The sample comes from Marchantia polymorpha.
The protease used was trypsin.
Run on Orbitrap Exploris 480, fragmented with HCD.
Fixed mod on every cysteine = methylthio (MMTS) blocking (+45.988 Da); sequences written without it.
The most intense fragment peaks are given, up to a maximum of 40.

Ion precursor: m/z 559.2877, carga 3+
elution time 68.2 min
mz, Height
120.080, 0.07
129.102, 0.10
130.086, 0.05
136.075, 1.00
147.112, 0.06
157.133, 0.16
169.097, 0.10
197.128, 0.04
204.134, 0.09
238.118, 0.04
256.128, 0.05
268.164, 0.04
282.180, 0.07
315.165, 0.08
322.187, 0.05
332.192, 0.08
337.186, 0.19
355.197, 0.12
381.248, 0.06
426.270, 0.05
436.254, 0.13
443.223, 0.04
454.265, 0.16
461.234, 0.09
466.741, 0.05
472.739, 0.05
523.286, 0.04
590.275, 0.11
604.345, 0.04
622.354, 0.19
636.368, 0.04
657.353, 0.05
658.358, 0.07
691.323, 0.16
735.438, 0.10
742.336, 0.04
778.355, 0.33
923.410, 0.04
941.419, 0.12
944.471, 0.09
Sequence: VPASVPALYSTEEQGK
Confidence: firm, 99%
Next best: none
Monoisotopic mass: 1674.8465 Da; Precursor mass error: -3.1 ppm; Share of listed intensity explained: 85%; Bond coverage: 13 of 15; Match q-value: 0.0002; Source protein: Uncharacterized protein (AXG93_1823s1020, A0A176VWK6); Residues: 1624-1639; Precursor neutral mass: 1674.841 Da; Order not shown by the fragments: V1-P2, P6-A7
Labelled peaks: {"129.102": "y1-H2O", "130.086": "y1-NH3", "136.075": "imm Y", "147.112": "y1", "169.097": "internal PA", "197.128": "b2", "204.134": "y2", "238.118": "internal PAS-H2O", "256.128": "internal PAS", "268.164": "b3", "282.180": "internal PAL", "315.165": "y3-NH3", "332.192": "y3", "337.186": "b4-H2O", "355.197": "b4", "381.248": "internal VPAL", "426.270": "a5", "436.254": "b5-H2O", "443.223": "y4-H2O", "454.265": "b5", "461.234": "y4", "523.286": "internal PASVPA", "590.275": "y5", "604.345": "b7-H2O", "622.354": "b7", "691.323": "y6", "735.438": "b8", "778.355": "y7", "923.410": "y8-H2O", "941.419": "y8"}